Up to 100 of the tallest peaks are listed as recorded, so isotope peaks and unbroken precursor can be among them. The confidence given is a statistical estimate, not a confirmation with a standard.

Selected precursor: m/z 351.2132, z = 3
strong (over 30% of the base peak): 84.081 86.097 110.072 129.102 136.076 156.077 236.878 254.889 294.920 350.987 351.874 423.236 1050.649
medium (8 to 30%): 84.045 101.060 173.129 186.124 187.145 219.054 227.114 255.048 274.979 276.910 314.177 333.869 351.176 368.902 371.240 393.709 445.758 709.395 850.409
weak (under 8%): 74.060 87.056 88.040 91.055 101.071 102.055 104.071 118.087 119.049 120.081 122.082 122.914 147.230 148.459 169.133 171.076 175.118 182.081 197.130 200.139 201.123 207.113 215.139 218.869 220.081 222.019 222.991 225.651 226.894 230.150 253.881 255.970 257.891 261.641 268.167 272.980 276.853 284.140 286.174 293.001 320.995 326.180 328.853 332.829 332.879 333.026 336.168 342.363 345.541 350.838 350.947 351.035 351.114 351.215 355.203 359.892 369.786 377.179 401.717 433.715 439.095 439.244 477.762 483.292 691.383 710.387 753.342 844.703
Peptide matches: {"KTIGTKPVAH": "99%"}
Precursor mass error: -0.8 ppm | Intensity explained: 26% | Bonds covered: 6 of 9 | Protein: T-complex protein 1 subunit delta (CCT4, P50991) | Location: 338-347 | Species: Homo sapiens | Precursor neutral mass: 1050.618 Da | Residues the ladder does not order: K1-T2, G4-K6
Peak annotations:
  84.081 imm. K-17
  423.236 y4
  156.077 y1
  86.097 imm. L/I
  110.072 imm. H
  227.114 y2
  709.395 y7
  74.060 imm. T
  355.203 y7^2
  691.383 y7-18
  326.180 y3
  483.292 b5-18
  230.150 b2
  345.541 prec-17^3
  351.215 prec^3

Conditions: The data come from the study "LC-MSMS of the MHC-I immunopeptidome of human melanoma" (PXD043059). The sample analysed here came from Homo sapiens. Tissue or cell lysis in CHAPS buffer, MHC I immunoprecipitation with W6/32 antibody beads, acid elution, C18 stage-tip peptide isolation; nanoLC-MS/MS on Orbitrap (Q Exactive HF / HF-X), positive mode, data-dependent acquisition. Sample details: extract: MHC class I immunoprecipitated peptides. No digest: the peptides were measured without adding a protease.